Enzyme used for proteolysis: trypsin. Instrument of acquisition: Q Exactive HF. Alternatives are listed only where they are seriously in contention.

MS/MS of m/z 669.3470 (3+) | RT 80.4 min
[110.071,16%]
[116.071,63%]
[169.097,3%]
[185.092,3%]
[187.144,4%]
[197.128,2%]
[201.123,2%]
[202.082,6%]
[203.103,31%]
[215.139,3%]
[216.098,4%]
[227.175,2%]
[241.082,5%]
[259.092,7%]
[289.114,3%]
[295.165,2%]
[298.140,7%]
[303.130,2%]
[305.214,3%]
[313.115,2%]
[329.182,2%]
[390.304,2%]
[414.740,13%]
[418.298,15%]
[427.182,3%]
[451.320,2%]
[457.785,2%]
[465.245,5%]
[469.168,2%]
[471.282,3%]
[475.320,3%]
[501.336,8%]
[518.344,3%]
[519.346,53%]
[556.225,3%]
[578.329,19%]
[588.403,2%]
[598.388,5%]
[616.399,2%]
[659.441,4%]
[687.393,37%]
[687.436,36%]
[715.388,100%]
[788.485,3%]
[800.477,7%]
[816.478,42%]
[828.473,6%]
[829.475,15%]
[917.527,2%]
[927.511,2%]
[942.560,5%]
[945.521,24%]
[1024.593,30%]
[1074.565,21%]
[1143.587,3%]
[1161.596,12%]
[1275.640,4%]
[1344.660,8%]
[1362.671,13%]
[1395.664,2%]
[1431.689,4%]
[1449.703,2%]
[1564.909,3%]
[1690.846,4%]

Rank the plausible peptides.
[TMTpro]-LTPAEEESNSSQLLSP [99%]

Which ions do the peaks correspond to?
m/z 116.071: y1
m/z 203.103: y2
m/z 418.298: b1
m/z 519.346: b2
m/z 616.399: b3
m/z 687.436: b4
m/z 816.478: b5
m/z 945.521: b6
m/z 1074.565: b7
m/z 1161.596: b8
m/z 1275.640: b9
m/z 1362.671: b10
m/z 1449.703: b11
m/z 1690.846: b13
m/z 185.092: y2-H2O
m/z 501.336: b2-H2O
m/z 598.388: b3-H2O
m/z 927.511: b6-H2O
m/z 1143.587: b8-H2O
m/z 1344.660: b10-H2O
m/z 1431.689: b11-H2O
m/z 390.304: a1
m/z 588.403: a3
m/z 659.441: a4
m/z 788.485: a5
m/z 917.527: a6
m/z 169.097: int. PA
m/z 201.123: int. LS
m/z 202.082: int. SN
m/z 216.098: int. SQ
m/z 227.175: int. LL
m/z 241.082: int. EE-H2O
m/z 259.092: int. EE
m/z 289.114: int. SNS
m/z 298.140: int. PAE
m/z 303.130: int. SSQ
m/z 329.182: int. SQL
m/z 427.182: int. PAEE
m/z 556.225: int. PAEEE
m/z 305.214: tag ion